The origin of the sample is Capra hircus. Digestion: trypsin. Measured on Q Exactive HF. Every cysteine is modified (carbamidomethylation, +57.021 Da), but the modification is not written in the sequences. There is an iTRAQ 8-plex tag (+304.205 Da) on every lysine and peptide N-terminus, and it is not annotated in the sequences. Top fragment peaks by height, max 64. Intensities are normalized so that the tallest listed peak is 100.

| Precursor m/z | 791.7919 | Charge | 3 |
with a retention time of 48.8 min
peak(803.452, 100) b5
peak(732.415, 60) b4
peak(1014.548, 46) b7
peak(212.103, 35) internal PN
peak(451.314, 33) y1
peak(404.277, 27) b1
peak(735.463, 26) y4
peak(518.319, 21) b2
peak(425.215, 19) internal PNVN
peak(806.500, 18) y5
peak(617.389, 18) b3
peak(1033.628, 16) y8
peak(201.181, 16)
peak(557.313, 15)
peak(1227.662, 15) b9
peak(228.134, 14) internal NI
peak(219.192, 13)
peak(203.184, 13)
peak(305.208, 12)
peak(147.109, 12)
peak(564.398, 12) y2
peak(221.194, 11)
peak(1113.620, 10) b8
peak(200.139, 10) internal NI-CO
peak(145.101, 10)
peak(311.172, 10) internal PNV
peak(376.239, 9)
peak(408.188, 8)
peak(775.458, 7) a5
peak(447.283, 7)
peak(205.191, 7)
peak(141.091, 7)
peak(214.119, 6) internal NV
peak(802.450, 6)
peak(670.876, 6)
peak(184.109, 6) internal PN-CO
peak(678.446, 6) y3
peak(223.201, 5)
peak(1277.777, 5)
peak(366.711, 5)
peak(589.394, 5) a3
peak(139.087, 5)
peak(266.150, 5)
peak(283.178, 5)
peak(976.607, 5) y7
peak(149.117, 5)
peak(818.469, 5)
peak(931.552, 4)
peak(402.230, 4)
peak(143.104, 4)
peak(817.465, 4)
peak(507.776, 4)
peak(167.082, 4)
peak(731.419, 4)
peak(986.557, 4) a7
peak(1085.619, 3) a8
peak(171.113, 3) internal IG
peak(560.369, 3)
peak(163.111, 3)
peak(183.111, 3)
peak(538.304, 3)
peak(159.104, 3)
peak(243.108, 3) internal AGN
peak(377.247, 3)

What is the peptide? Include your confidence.
VNVDAPNVNIGGLAGNLK
Certainty: near certain, 99%

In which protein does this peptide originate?
AHNAK nucleoprotein (AHNAK, A0A452EQJ4), residues 597 to 614; number of other genes with the same peptide: 1.